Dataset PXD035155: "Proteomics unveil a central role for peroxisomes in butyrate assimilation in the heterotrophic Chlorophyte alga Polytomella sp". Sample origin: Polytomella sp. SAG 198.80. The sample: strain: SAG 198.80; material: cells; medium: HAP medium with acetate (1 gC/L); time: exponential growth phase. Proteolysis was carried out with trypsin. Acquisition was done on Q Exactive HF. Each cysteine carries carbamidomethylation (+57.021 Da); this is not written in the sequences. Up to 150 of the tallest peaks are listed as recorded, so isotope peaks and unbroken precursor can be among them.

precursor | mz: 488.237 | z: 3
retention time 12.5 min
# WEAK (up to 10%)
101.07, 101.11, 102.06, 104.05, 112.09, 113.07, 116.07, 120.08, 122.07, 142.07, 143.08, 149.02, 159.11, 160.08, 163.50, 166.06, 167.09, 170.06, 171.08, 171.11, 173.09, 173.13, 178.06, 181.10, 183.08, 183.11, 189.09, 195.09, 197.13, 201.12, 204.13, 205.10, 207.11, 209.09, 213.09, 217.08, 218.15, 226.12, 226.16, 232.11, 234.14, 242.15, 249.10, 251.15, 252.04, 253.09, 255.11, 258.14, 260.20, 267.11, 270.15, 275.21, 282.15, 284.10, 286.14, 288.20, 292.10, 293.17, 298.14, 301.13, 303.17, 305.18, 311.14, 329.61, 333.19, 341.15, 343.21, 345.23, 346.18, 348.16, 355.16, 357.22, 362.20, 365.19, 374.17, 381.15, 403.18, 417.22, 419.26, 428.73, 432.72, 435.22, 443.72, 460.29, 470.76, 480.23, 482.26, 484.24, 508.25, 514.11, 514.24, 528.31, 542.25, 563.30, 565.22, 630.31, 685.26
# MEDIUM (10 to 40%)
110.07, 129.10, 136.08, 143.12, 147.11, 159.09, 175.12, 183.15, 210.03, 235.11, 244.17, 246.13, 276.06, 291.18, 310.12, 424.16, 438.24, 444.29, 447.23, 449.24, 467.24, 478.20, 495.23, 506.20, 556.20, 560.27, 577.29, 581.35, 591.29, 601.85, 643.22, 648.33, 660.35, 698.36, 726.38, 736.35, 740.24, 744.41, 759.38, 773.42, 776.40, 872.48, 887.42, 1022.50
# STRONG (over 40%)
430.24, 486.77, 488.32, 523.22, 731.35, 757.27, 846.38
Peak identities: 101.07 (immonium Q) | 101.11 (immonium K) | 129.10 (y(1)-H2O+) | 143.12 (a(2)+) | 147.11 (y(1)+) | 171.11 (b(2)+) | 173.09 (y(4)-NH3++) | 204.13 (y(2)+) | 258.14 (a(3)+) | 286.14 (b(3)+) | 305.18 (y(3)+) | 362.20 (y(4)+) | 443.72 (y(9)-H2O++) | 449.24 (y(5)+) | 560.27 (y(6)-NH3+) | 577.29 (y(6)+) | 630.31 (y(7)-H2O+) | 648.33 (y(7)+) | 776.40 (y(8)+) | 887.42 (y(9)-NH3+)
Matches:
- GLDCIQQAQSGTGK (very strong)
Modified residues: only the fixed ones | Molecular formula: C58H99N19O23S | Theoretical neutral mass: 1461.6882 Da | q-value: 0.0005 | Measured neutral mass: 1461.689 Da